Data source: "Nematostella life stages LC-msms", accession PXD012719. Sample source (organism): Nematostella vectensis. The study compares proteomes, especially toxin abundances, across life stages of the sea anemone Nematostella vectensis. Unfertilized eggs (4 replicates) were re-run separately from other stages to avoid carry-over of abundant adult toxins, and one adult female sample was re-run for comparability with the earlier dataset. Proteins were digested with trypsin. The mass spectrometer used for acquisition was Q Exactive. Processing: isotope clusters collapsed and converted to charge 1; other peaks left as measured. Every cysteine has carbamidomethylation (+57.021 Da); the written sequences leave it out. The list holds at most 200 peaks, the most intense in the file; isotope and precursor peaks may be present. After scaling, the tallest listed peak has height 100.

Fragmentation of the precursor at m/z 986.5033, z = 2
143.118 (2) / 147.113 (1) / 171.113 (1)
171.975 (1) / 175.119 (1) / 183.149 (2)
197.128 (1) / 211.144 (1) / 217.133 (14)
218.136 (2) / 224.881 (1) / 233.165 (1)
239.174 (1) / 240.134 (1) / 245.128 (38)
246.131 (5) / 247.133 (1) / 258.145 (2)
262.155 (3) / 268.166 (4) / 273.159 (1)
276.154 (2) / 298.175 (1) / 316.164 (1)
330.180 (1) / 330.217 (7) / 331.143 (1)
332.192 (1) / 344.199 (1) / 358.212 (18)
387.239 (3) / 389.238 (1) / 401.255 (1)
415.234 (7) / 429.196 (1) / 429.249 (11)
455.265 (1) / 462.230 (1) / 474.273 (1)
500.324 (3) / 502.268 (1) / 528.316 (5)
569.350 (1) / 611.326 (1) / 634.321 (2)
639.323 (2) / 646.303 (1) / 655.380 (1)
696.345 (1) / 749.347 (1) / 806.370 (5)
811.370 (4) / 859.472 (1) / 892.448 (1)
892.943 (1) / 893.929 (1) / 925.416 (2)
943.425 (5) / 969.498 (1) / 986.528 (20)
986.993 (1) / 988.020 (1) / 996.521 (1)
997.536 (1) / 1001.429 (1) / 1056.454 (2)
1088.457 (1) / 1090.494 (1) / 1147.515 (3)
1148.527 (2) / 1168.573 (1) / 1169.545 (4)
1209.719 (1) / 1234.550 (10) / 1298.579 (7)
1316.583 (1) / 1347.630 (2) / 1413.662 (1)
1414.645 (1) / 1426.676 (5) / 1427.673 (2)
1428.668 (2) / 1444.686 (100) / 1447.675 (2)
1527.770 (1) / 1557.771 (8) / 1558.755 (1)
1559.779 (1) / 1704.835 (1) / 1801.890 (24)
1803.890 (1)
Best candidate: AVPFIPISGFHGDNMLEK
Match confidence: firm
Close rivals: none close
Formula: C91H138N22O25S | Precursor mass error: -0.2 ppm | Explained intensity: 79% | Cleavages seen: 15 of 17
Peak identities: 1444.686 [y(13)], 245.128 [internal PF], 1801.890 [y(16)], 358.212 [internal PFI], 217.133 [internal PF-CO], 1234.550 [y(11)], 1557.771 [y(14)], 415.234 [b(4)], 528.316 [b(5)], 943.425 [y(8)], 806.370 [y(7)], 1426.676 [y(13)-H2O], 246.131 [internal PF 13C], 268.166 [b(3)], 500.324 [a(5)], 1147.515 [y(10)], 387.239 [a(4)], 143.118 [a(2)], 1148.527 [y(10) 13C], 634.321 [y(5)], 1427.673 [y(13)-H2O 13C], 1347.630 [y(12)], 639.323 [internal PISGFH], 276.154 [y(2)], 1428.668 [y(13)-H2O 13C2], 258.145 [y(2)-H2O], 218.136 [internal PF-CO 13C], 183.149 [internal IP-CO], 925.416 [y(8)-H2O], 1090.494 [y(9)], 171.113 [b(2)], 147.113 [y(1)], 1704.835 [y(15)], 211.144 [internal IP], 455.265 [internal PFIP], 298.175 [internal PIS], 389.238 [y(3)], 502.268 [y(4)-H2O], 892.943 [y(16)-NH3²⁺], 655.380 [internal PFIPIS], 344.199 [internal VPF], 197.128 [internal VP], 749.347 [y(6)], 892.448 [y(16)-H2O²⁺], 247.133 [internal PF 13C2]